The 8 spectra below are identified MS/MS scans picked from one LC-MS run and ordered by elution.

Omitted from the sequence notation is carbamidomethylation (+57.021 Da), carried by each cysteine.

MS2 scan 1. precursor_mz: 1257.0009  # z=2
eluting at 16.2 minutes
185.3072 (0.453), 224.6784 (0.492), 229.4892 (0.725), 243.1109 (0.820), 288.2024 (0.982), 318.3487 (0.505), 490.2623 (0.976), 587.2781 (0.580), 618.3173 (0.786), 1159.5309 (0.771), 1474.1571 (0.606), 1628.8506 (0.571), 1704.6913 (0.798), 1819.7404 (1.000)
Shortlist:
1. NQCQYDENDQNDQNEQSDLR | high, 90%
Measured neutral mass: 2511.987 Da
Peak identities:
- b2, 243.11
- y2, 288.20
- y4, 490.26
- y5, 618.32
- y14, 1704.69
- y15, 1819.74

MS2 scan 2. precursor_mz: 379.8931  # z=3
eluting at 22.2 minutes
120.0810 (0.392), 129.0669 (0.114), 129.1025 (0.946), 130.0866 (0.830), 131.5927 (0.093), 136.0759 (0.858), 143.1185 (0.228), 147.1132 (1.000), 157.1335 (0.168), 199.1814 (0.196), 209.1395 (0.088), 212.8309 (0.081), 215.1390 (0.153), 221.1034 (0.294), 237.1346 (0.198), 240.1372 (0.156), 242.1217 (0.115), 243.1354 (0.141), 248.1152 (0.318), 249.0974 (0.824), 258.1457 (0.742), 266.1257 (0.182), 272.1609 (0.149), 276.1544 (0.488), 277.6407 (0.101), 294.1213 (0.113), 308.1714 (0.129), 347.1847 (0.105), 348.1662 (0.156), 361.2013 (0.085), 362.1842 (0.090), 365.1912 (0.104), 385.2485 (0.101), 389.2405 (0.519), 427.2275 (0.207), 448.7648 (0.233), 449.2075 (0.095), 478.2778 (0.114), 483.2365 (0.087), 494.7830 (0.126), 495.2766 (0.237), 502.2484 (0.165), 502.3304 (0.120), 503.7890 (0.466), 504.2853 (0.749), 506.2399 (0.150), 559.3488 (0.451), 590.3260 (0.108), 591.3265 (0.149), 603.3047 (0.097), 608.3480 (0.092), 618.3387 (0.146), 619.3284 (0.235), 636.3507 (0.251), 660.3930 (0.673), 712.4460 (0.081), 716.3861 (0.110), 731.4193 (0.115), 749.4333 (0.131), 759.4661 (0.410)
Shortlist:
1. IQHVTGLLEK | very high, 99%
Measured neutral mass: 1136.657 Da
Peak identities:
- y1-18, 129.10
- y1-17, 130.09
- y1, 147.11
- internal-HV-28, 209.14
- internal-LE-28, 215.14
- internal-HV, 237.13
- internal-LE, 243.14
- y2-18, 258.15
- internal-QH, 266.13
- internal-TGL, 272.16
- y2, 276.15
- b3-18, 361.20
- b3-17, 362.18
- internal-QHV, 365.19
- internal-TGLL, 385.25
- y3, 389.24
- y8^2, 448.76
- b4, 478.28
- y4, 502.33
- y9-18^2, 503.79
- y9-17^2, 504.29
- y5, 559.35
- b6-18, 618.34
- b6-17, 619.33
- b6, 636.35
- y6, 660.39
- b7-18, 731.42
- b7, 749.43
- y7, 759.47

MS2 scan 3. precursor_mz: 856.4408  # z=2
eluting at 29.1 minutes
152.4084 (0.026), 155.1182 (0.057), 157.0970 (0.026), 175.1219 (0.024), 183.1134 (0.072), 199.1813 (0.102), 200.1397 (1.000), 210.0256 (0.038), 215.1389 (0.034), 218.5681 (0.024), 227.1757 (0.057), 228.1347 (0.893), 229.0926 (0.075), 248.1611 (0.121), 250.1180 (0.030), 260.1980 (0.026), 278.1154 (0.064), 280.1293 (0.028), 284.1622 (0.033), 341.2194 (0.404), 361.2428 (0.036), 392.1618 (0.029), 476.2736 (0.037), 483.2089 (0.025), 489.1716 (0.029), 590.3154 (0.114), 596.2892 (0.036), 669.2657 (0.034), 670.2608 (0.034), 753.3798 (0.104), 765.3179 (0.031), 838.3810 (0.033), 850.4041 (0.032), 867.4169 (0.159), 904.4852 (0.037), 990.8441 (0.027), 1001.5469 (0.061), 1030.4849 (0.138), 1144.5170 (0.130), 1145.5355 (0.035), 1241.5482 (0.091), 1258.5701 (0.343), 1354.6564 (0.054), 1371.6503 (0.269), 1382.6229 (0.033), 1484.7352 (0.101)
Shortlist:
1. NIIINNYNYNDITK | very high, 99%
Measured neutral mass: 1710.867 Da
Peak identities:
- internal-II-28, 199.18
- a2, 200.14
- internal-IT, 215.14
- internal-II, 227.18
- b2, 228.13
- internal-NN, 229.09
- y2, 248.16
- internal-NY-28, 250.12
- internal-NY, 278.12
- b3, 341.22
- y3, 361.24
- y4, 476.27
- y5, 590.32
- y6, 753.38
- y7-17, 850.40
- y7, 867.42
- y8, 1030.48
- y9, 1144.52
- y10-17, 1241.55
- y10, 1258.57
- y11, 1371.65
- y12, 1484.74

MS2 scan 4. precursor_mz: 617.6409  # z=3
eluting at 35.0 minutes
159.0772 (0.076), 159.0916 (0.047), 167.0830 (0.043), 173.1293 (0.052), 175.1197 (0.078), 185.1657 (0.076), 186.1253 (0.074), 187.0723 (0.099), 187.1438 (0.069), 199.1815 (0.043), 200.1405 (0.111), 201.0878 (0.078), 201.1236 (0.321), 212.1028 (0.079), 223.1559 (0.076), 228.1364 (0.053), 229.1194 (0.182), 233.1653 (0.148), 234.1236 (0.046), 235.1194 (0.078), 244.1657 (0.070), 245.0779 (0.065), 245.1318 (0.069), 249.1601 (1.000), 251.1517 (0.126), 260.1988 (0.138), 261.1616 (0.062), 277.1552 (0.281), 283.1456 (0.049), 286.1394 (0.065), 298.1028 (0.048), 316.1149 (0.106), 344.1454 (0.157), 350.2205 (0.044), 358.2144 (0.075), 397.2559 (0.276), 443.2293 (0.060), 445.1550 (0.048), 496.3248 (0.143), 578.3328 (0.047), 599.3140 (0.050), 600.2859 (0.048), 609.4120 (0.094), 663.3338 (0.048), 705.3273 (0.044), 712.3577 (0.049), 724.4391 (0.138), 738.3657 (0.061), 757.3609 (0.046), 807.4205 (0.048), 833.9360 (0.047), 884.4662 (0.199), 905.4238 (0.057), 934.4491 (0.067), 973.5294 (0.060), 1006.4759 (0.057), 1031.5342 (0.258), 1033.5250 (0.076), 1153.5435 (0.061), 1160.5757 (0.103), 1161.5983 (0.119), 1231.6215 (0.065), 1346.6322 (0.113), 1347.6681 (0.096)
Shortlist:
1. YIVEDAEFCDIVHLK | very high, 99%
Measured neutral mass: 1849.901 Da
Peak identities:
- internal-DA-28, 159.08
- internal-DA, 187.07
- internal-AE, 201.09
- internal-VE-28, 201.12
- internal-HL-28, 223.16
- internal-VE, 229.12
- internal-ED, 245.08
- a2, 249.16
- internal-HL, 251.15
- y2, 260.20
- b2, 277.16
- internal-EDA-18, 298.10
- internal-EDA, 316.11
- internal-VED, 344.15
- internal-IVH, 350.22
- b3-18, 358.21
- y3, 397.26
- internal-EDAE, 445.16
- y4, 496.32
- y5, 609.41
- y6, 724.44
- y7, 884.47
- y8, 1031.53
- y9, 1160.58
- y10, 1231.62
- y11, 1346.63

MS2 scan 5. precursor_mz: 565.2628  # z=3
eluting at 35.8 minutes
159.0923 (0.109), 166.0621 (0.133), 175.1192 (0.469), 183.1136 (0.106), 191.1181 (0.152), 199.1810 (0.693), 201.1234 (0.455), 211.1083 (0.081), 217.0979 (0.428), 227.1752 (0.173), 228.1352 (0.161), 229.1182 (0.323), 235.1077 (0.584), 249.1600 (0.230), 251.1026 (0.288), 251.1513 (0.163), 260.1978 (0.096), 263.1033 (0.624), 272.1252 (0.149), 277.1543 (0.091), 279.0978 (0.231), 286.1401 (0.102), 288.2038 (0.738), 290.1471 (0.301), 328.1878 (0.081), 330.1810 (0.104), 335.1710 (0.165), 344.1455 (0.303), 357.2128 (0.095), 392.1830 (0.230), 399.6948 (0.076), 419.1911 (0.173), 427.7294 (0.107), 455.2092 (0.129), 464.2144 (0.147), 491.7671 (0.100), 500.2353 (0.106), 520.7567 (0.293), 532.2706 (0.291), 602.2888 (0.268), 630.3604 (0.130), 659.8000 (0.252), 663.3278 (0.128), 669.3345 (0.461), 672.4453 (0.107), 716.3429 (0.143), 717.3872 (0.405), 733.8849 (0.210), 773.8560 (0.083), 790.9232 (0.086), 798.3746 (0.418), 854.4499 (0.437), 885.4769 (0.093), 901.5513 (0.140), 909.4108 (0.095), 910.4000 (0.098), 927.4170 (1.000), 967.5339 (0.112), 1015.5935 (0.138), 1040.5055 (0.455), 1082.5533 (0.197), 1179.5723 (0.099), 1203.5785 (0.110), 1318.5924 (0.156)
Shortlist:
1. FDLDYIEEHLEDR | very high, 99%
Measured neutral mass: 1692.767 Da
Peak identities:
- y1, 175.12
- internal-DL-28, 201.12
- internal-DL, 229.12
- a2, 235.11
- internal-YI-28, 249.16
- internal-DY-28, 251.10
- internal-HL, 251.15
- b2, 263.10
- internal-YI, 277.15
- internal-DY, 279.10
- y2, 290.15
- y5^2, 335.17
- internal-DLD, 344.15
- internal-LDY, 392.18
- y6^2, 399.69
- y3, 419.19
- y7-18^2, 455.21
- y7^2, 464.21
- y8^2, 520.76
- y4, 532.27
- y9^2, 602.29
- y10^2, 659.80
- y5, 669.33
- y11^2, 716.34
- y12^2, 773.86
- y6, 798.37
- y7-18, 909.41
- y7-17, 910.40
- y7, 927.42
- y8, 1040.51
- y9, 1203.58
- y10, 1318.59

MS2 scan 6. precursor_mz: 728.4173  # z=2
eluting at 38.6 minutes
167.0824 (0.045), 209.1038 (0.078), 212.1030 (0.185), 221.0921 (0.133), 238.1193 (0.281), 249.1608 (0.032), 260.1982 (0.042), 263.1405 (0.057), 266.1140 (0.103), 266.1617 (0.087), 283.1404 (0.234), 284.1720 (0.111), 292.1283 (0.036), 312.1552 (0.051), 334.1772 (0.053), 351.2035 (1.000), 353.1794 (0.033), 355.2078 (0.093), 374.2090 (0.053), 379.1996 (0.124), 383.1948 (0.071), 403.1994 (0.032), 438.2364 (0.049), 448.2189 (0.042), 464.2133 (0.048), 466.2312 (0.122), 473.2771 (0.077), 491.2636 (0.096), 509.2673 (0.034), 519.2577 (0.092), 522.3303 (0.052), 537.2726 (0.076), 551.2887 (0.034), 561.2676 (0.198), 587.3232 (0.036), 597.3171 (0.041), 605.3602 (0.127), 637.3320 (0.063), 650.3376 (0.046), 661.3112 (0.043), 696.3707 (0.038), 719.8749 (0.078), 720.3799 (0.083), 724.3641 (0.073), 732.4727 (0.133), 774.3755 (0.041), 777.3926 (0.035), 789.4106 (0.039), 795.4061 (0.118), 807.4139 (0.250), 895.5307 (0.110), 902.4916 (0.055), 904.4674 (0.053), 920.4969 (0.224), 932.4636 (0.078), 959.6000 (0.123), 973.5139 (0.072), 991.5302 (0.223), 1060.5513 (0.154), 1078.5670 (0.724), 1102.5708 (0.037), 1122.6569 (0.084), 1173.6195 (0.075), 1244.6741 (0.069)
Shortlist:
1. YGIYGAVPIYVIK | high, 90%
Measured neutral mass: 1454.820 Da
Peak identities:
- b2, 221.09
- y2, 260.20
- b3, 334.18
- y4, 522.33
- a7, 696.37
- b7, 724.36
- y6, 732.47
- y9, 959.60
- y10, 1122.66

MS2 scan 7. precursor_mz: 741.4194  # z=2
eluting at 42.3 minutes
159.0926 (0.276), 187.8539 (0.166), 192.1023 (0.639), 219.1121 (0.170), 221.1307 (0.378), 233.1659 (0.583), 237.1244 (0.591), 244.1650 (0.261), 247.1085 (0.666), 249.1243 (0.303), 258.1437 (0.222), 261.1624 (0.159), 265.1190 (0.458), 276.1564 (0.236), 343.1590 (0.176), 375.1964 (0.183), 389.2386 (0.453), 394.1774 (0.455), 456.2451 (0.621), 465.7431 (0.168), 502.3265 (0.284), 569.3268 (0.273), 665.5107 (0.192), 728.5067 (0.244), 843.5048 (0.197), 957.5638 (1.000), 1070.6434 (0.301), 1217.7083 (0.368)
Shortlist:
1. YTFINDLLIIEK | very high, 99%
Measured neutral mass: 1480.824 Da
Peak identities:
- internal-TF-28, 221.13
- internal-FI-28, 233.17
- a2, 237.12
- b2-18, 247.11
- internal-TF, 249.12
- y2-18, 258.14
- internal-FI, 261.16
- b2, 265.12
- y2, 276.16
- internal-IND, 343.16
- y3, 389.24
- b3-18, 394.18
- internal-INDL, 456.25
- y4, 502.33
- y7, 843.50
- y8, 957.56
- y9, 1070.64
- y10, 1217.71

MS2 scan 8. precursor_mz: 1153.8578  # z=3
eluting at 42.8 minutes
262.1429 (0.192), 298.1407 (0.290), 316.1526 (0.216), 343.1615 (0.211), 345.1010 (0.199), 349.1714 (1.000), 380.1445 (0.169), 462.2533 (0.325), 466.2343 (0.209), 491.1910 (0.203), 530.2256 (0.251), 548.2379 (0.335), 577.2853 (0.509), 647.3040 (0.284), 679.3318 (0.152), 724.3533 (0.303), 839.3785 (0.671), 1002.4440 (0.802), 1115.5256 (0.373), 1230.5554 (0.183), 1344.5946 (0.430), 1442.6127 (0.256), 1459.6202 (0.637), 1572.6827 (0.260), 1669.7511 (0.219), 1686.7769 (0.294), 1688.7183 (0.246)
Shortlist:
1. VSEYSVINDNFGGYDLNLDNDLYDFDISDK | high, 90%
Measured neutral mass: 3458.552 Da
Peak identities:
- y2, 262.14
- b3-18, 298.14
- b3, 316.15
- internal-IND, 343.16
- y3, 349.17
- internal-SEY, 380.14
- y4, 462.25
- internal-NDNF, 491.19
- b5-18, 548.24
- y5, 577.29
- b6-18, 647.30
- y6, 724.35
- y7, 839.38
- y8, 1002.44
- y9, 1115.53
- y10, 1230.56
- y11, 1344.59
- y12-17, 1442.61
- y12, 1459.62
- y13, 1572.68
- y14-17, 1669.75
- y14, 1686.78

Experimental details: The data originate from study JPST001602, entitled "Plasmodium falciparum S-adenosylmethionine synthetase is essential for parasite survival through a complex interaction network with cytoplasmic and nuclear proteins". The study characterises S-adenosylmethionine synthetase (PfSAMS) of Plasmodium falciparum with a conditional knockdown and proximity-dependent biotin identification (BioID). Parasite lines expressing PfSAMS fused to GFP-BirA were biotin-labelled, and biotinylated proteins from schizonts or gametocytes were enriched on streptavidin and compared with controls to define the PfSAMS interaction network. Experimental condition: organism: Plasmodium falciparum; strain: NF54; extract: streptavidin pull-down of biotinylated proteins; method: nanoLC-MS/MS Orbitrap Exploris 480 DDA positive mode. Protein cleavage by trypsin. Spectra were acquired by HCD fragmentation.